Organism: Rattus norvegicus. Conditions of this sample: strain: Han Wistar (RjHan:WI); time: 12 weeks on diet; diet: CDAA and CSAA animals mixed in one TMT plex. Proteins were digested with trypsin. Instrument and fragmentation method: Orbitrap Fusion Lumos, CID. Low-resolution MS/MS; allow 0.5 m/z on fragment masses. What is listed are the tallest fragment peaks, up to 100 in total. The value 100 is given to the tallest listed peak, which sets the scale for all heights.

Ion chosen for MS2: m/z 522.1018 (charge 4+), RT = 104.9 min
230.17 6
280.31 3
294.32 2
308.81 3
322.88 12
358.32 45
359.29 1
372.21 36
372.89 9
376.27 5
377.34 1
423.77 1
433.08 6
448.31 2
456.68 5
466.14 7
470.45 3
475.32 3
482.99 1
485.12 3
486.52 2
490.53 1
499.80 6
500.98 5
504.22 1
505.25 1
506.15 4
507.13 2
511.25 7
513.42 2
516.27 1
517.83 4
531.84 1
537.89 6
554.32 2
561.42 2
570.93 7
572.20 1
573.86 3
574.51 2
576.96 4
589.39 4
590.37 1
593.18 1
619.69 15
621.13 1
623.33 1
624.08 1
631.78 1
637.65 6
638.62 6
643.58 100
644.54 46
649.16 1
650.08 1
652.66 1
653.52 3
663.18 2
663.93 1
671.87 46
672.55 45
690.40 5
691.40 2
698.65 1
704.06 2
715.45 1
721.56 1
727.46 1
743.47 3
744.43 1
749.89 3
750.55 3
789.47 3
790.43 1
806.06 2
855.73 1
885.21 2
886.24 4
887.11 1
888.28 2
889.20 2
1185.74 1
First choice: (tmt)-K(tmt)GVPVK(tmt)VTNVK(tmt)
Estimated confidence: 0.99
Mass error: -3.6 ppm
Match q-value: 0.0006
Protein's organism: Rattus norvegicus
Neutral mass: 2084.378 Da
Order not fixed by the main ion series: P4-V5
Fragment matches: b1^2 at 294.32 | b2^2 at 322.88 | y1-18 at 358.32 | y1-18 iso1 at 359.29 | b3^2 at 372.21 | y1 at 376.27 | y1 iso1 at 377.34 | b5^2 at 470.45 | y2 at 475.32 | precursor-18^4 at 517.83 | y6^2 at 573.86 | y3 at 589.39 | y3 iso1 at 590.37 | y8^2 at 671.87 | y4 at 690.40 | y4 iso1 at 691.40 | b3 at 743.47 | b3 iso1 at 744.43 | y10^2 at 749.89 | y5 at 789.47 | y5 iso1 at 790.43